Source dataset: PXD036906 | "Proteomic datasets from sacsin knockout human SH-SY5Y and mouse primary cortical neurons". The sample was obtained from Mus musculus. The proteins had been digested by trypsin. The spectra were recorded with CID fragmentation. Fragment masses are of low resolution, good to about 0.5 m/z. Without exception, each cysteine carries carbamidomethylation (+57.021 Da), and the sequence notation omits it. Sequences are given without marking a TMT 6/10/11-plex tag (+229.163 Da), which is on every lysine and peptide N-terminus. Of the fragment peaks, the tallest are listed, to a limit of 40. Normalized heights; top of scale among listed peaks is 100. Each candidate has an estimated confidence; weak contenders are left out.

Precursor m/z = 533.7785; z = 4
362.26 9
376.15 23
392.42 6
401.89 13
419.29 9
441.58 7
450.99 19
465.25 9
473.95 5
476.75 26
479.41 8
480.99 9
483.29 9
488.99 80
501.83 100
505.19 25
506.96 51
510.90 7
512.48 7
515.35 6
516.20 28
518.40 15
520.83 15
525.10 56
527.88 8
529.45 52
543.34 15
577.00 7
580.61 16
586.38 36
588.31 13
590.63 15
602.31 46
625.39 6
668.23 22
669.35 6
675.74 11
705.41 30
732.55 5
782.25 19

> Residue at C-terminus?
It is lysine (K).

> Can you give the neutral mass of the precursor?
First m/z − 1.00728, then × 4: 2131.085 Da.

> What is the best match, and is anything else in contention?
AALTHNDNHFNYEK [99%]

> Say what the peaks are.
  488.99 b11(3+)
  529.45 precursor-H2O(4+)
  602.31 b9(2+)
  586.38 b4 or b13(3+)
  705.41 y9(2+) or b5-H2O
  476.75 b7(2+)
  505.19 y2
  376.15 y1
  668.23 y3
  782.25 y4
  590.63 y7(2+)
  675.74 b10(2+)
  362.26 b5(2+)
  465.25 y5(2+)
  419.29 b6(2+)
  669.35 y3 isotope

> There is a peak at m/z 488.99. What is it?
Ion: b11(3+). m/z: 488.99. Corresponds to the first 11 residues (AALTHNDNHFN), charge 3+.

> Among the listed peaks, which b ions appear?
b5, b6, b7, b9, b10 and b11.

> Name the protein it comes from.
Beta-chimaerin (Chn2, Q80XD1), residues 64 to 77.